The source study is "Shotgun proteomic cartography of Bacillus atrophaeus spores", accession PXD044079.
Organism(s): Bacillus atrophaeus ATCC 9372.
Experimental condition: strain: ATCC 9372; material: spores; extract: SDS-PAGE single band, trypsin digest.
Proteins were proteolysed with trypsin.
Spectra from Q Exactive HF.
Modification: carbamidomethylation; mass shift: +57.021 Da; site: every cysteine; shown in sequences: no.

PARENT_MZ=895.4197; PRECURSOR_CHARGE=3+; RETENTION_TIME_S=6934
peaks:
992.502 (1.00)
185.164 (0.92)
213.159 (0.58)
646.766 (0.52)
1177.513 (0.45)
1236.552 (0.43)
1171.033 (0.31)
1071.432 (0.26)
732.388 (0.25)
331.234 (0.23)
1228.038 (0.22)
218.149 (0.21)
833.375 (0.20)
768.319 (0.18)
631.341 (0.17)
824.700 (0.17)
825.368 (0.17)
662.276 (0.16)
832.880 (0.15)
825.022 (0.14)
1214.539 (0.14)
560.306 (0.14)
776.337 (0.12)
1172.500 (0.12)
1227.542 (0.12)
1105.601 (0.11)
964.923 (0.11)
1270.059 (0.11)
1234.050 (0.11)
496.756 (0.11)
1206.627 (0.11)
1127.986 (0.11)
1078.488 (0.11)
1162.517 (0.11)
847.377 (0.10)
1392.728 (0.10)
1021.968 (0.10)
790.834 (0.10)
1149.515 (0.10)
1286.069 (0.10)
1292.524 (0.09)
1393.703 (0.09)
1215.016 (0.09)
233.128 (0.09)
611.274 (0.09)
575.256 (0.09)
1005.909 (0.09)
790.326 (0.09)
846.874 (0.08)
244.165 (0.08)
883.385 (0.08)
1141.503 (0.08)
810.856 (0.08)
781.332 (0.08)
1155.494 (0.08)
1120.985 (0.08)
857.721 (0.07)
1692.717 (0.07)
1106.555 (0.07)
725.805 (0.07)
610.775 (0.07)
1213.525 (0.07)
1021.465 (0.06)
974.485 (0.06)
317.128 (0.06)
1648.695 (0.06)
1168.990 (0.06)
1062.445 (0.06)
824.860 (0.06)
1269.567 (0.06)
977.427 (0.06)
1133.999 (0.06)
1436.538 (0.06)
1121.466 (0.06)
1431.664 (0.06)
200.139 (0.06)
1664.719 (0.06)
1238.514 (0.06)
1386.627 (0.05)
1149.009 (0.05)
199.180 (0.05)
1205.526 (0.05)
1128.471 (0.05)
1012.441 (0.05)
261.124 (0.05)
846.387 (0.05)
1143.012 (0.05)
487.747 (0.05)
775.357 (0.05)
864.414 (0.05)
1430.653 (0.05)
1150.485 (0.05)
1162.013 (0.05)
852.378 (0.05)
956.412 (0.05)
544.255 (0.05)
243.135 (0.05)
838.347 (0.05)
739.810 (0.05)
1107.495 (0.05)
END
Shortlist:
1) IVMGQNLYGYDWTLPYTAGGDLAK + a potassium ion in place of a proton (+37.956 Da) (site open): good
Protein: Spore peptidoglycan hydrolase (BATR1942_18690, A0ABN3ZFU9); Residues: 311-334; Observed mass: 2683.237 Da
What each peak is: 992.502 [y(10)] | 185.164 [a(2)] | 213.159 [b(2)] | 1236.552 [y(22)++] | 1171.033 [y(21)++] | 732.388 [y(8)] | 331.234 [y(3)] | 1228.038 [y(22)-NH3++] | 218.149 [y(2)] | 631.341 [y(7)] | 824.700 [y(22)+++] | 560.306 [y(6)] | 1227.542 [y(22)-H2O++] | 1105.601 [y(11)] | 964.923 [y(17)++] | 496.756 [y(10)++] | 1206.627 [y(12)] | 1078.488 [y(19)++] | 1162.517 [y(21)-NH3++] | 1392.728 [y(13)] | 1021.968 [y(18)++ 13C] | 1286.069 [y(23)++] | 1292.524 [b(11)] | 233.128 [int PY-CO] | 883.385 [y(16)++] | 857.721 [y(23)+++] | 1692.717 [b(14)] | 1021.465 [y(18)++] | 974.485 [y(10)-H2O] | 317.128 [int MGQ] | 1133.999 [y(20)-NH3++] | 200.139 [y(2)-H2O] | 261.124 [int PY] | 487.747 [y(10)-H2O++] | 1162.013 [y(21)-H2O++] | 956.412 [y(17)-NH3++] | 243.135 [y(5)-H2O++]